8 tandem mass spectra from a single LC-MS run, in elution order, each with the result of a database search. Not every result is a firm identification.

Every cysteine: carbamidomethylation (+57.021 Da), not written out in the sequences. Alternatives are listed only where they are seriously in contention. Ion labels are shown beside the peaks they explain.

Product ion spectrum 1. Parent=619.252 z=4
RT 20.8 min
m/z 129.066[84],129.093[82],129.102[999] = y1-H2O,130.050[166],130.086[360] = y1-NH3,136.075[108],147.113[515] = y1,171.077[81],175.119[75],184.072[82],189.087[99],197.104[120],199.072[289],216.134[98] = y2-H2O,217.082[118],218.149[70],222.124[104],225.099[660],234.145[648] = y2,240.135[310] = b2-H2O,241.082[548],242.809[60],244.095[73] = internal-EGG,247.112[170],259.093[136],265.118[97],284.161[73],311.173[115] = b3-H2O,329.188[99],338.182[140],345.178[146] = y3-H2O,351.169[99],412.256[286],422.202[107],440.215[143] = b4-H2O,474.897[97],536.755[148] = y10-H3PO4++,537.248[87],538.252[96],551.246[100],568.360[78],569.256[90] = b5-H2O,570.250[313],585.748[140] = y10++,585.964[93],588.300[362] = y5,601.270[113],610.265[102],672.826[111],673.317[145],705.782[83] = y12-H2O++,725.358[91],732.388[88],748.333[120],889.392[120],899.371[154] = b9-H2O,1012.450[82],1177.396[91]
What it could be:
  EKAEEEGGSEEEGSDRS[Phospho]PQESK | 70%
  EKAEEEGGSEEEGS[Phospho]DRSPQESK | 20%
Organism: Mus musculus

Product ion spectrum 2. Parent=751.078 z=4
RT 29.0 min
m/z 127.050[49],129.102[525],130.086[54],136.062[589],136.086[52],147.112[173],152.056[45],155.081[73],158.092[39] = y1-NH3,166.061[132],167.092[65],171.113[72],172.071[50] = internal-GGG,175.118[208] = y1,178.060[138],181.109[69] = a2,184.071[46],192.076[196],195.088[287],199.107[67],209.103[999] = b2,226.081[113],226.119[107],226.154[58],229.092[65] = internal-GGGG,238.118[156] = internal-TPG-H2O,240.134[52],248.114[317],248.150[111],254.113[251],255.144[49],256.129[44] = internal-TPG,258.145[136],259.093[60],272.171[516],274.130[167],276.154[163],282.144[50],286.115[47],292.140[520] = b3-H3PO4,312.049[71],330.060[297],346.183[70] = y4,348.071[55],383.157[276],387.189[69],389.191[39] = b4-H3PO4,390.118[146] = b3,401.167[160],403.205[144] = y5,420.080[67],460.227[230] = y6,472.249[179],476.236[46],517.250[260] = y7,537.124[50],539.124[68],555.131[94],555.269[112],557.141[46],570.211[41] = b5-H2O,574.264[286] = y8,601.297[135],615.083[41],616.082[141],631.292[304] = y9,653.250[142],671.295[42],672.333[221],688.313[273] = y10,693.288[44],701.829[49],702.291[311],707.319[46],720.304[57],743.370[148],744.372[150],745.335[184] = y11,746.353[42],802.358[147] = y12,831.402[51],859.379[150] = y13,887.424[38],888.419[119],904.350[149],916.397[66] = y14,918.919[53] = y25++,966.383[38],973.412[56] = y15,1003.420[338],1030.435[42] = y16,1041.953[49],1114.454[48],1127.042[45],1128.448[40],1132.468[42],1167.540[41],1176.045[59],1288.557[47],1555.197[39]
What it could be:
  AHT[Phospho]PTPGIYM[Oxidation]GRPTHSGGGGGGGGGGGGGGGGGGR | 98%
Modifications: phosphorylation on T3 and oxidation on M10
Organism: Mus musculus
Residues whose order the peaks leave open: A1-H2, P4-M10, G11-G19

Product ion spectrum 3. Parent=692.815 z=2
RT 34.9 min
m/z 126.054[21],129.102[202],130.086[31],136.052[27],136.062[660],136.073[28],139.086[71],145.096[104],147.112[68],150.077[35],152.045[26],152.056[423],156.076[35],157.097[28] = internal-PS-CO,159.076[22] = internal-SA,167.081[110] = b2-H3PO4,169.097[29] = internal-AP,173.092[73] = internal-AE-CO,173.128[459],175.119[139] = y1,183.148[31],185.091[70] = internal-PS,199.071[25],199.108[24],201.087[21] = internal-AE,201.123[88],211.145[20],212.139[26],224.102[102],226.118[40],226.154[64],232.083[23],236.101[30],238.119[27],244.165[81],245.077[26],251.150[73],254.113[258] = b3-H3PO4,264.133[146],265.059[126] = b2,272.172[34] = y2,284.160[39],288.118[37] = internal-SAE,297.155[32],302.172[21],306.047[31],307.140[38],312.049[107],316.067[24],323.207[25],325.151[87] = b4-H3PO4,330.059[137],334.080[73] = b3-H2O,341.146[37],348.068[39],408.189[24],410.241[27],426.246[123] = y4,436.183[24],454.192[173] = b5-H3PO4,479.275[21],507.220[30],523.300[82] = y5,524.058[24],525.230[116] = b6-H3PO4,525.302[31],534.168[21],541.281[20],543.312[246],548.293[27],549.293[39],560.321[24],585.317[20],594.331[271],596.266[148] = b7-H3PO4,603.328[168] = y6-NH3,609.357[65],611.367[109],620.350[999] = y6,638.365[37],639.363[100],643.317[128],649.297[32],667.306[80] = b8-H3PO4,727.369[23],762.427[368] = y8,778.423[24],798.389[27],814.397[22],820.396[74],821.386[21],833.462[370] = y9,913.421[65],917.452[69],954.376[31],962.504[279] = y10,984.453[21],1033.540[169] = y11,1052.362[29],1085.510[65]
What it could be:
  S[Phospho]PSAEAAAPPPGPR | 90%
  SPS[Phospho]AEAAAPPPGPR | 10%
Modifications: phosphorylation on S1
Organism: Mus musculus
Residues whose order the peaks leave open: S1-P2, P11-G12

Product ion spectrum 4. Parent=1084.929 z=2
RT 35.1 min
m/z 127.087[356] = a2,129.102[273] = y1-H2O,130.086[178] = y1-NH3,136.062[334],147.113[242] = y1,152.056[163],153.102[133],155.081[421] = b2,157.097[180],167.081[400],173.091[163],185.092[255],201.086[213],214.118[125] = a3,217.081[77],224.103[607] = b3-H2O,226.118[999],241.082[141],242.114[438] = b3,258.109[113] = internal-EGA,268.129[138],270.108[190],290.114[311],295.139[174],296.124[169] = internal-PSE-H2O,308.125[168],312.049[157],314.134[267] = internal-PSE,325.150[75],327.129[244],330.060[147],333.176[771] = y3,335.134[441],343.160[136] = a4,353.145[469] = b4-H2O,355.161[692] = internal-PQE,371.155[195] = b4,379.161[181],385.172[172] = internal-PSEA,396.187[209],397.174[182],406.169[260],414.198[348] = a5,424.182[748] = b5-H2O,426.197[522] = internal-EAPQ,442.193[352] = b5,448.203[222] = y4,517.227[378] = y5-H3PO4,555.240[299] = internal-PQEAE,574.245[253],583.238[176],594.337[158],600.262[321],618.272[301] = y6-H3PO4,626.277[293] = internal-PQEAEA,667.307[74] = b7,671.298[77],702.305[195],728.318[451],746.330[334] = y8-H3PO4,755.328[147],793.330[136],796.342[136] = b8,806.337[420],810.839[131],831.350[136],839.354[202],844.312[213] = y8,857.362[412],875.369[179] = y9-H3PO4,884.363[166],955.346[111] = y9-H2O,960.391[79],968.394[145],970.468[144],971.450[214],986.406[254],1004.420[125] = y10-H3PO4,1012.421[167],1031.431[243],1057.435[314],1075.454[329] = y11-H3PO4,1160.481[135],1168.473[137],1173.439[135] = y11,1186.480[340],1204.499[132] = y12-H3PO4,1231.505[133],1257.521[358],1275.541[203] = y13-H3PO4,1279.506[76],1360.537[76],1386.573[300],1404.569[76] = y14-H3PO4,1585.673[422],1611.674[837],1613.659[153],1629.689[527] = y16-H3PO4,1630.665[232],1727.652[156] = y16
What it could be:
  GPSEAPQEAEAEEGATS[Phospho]DGEK | 95%
Modifications: phosphorylation on S17
Organism: Mus musculus
Residues whose order the peaks leave open: G1-P2, P6-Q7, A9-E10, A11-E13, G14-S17, G19-E20

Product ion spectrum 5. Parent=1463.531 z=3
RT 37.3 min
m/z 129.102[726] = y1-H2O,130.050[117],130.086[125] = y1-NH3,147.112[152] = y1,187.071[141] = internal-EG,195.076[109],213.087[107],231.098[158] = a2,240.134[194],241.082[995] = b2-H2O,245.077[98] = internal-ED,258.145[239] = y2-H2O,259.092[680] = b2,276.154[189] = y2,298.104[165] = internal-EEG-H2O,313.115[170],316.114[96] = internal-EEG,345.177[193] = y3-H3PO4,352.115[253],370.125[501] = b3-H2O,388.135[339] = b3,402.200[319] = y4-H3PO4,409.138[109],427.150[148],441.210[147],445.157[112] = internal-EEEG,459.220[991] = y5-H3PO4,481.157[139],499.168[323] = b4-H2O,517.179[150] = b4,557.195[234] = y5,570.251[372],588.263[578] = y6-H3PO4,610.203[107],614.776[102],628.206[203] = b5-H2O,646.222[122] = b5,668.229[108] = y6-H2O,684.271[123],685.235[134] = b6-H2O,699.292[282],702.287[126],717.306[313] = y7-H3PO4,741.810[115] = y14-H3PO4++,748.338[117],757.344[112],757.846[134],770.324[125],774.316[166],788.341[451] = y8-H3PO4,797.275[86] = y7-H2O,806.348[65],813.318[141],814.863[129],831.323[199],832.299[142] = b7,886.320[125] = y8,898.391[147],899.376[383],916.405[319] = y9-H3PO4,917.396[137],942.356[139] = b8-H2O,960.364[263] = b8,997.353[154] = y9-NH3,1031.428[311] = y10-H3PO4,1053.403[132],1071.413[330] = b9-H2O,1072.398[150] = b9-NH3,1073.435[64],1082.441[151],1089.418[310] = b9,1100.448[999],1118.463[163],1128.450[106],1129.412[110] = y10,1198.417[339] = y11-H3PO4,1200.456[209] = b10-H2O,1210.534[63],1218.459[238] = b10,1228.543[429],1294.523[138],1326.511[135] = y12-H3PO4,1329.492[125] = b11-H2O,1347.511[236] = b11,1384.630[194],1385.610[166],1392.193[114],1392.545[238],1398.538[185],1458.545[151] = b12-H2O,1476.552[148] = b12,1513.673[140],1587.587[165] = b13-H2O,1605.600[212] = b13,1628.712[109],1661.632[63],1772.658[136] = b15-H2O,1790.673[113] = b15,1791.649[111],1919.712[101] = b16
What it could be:
  EEEEEGEKEEEEEGQEEEEEEDEGVKS[Phospho]DQAEEGGS[Phospho]EK | 99%
Modifications: phosphorylation on S27 and phosphorylation on S35
Organism: Mus musculus
Residues whose order the peaks leave open: G6-E7, G14-Q15, E17-S27, D28-Q29, A30-E32, G33-S35

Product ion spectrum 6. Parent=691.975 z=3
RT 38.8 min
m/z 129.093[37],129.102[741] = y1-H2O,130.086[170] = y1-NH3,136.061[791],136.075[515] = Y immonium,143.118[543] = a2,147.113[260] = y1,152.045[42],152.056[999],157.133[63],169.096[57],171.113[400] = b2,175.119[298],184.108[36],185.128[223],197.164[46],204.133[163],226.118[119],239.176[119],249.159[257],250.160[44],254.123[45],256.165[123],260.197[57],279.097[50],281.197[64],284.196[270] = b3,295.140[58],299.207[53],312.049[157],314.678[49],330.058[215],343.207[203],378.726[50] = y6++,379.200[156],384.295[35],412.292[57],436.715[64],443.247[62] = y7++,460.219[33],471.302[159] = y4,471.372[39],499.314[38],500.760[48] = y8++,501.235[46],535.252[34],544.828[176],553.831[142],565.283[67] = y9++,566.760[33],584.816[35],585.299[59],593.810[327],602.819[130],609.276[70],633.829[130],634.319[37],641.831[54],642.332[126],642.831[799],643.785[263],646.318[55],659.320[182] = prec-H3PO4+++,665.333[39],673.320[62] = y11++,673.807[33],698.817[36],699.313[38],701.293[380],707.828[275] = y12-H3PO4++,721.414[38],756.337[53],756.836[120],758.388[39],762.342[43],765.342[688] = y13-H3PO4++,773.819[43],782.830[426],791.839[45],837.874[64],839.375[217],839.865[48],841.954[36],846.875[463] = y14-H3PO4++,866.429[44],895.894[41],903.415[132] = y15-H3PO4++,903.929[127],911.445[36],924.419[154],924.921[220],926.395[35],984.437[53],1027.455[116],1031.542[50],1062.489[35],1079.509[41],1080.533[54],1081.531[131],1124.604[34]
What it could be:
  GLLYDS[Phospho]SEEDEERPARK | 98%
Modifications: phosphorylation on S6
Organism: Mus musculus
Residues whose order the peaks leave open: G1-L2, Y4-S6, S7-E8, E12-R13, P14-R16

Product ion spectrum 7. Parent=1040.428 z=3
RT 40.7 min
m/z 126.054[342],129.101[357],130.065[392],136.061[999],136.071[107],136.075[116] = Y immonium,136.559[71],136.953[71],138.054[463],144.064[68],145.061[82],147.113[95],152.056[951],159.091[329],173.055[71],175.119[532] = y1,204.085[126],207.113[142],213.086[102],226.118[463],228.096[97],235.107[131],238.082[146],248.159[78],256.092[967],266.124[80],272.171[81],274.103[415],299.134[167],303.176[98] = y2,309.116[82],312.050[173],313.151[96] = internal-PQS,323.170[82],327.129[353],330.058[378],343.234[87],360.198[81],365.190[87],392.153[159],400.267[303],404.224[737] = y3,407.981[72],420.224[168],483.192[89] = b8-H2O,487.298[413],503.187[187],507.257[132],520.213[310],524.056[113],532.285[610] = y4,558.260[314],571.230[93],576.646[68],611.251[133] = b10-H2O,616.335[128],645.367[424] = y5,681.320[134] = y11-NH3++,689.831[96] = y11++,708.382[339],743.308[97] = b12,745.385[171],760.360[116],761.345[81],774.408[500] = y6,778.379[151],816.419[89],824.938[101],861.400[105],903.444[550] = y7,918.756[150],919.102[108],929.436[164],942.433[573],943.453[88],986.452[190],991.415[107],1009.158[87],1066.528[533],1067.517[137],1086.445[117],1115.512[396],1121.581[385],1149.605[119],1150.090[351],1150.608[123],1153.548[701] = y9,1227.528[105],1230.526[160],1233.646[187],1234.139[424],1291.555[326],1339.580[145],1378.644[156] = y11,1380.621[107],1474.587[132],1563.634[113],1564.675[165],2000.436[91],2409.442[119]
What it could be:
  SAGGGGGGGAGGGGGGGGGSSSGGGS[Phospho]PQSYEELQTQR | 50%
  SAGGGGGGGAGGGGGGGGGSSS[Phospho]GGGSPQSYEELQTQR | 10%
  SAGGGGGGGAGGGGGGGGGSS[Phospho]SGGGSPQSYEELQTQR | 10%
  SAGGGGGGGAGGGGGGGGGS[Phospho]SSGGGSPQSYEELQTQR | 10%
Organism: Mus musculus

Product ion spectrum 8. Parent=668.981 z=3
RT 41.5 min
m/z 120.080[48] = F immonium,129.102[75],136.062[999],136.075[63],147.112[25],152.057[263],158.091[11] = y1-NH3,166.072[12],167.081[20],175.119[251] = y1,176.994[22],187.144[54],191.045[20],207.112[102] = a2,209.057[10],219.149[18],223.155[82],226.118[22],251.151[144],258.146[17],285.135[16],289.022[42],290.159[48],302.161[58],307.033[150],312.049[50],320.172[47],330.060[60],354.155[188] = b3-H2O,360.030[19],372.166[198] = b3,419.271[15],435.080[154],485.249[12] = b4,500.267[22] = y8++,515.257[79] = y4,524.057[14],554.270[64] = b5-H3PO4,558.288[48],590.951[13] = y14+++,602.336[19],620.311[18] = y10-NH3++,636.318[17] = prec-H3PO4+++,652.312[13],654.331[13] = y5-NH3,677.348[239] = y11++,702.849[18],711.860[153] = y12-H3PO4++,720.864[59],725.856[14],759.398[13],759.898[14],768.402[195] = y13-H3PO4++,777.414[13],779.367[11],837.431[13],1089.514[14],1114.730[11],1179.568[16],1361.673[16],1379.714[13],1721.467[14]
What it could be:
  SFHLS[Phospho]PQEQSIRPQDR | 90%
Modifications: phosphorylation on S5
Organism: Mus musculus
Residues whose order the peaks leave open: S1-F2, P6-E8, Q9-R12, P13-D15

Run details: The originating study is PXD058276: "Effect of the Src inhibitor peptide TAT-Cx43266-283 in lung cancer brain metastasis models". In terms of species, the sample is from Mus musculus. The peptides come from proteins digested with trypsin. Acquired on Q Exactive.